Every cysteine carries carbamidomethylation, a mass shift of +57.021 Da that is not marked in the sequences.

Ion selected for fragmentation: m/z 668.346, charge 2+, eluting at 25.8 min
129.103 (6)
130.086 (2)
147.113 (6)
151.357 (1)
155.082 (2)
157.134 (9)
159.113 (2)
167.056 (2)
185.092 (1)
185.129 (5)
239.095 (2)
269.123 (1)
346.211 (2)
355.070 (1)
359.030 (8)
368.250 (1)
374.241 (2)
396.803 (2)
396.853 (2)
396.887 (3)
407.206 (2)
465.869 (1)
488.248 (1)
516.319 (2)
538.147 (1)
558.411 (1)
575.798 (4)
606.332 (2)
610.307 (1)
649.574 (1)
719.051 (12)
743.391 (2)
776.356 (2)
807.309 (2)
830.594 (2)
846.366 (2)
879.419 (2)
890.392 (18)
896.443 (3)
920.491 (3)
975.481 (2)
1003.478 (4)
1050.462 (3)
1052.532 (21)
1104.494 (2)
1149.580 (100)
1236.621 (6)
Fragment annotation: {"y1+ +K": 147.113, "y4+ +GGI": 374.241, "y8+": 896.443, "y10+ +GV": 1052.532, "y11+ +P": 1149.580, "y12+ +S": 1236.621, "y1-H2O+": 129.103, "y1-NH3+": 130.086, "y8-NH3+": 879.419, "y12-NH3++": 610.307, "a2+": 159.113, "int(PG)": 155.082, "int(SP)": 185.092}
Candidate peptides:
#1 VSPGVHHTM(ox)GGIK (confidence 0.85)
#2 VSPGVH(ox)HTMGGIK (confidence 0.15)
Formula: C57H94N18O17S; Intensity explained: 59%; Bonds covered: 6 of 12; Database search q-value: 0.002; Order taken from the database: G4-V5, H6-M9, G10-I12

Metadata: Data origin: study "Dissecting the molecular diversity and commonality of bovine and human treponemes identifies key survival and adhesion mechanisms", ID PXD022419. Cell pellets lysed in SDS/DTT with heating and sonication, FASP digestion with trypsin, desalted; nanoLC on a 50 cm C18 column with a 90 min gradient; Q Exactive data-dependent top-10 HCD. Conditions of this sample: organism: Treponema phagedenis; material: cell pellet. Peptides were produced with trypsin as the protease. The spectra were recorded on Q Exactive.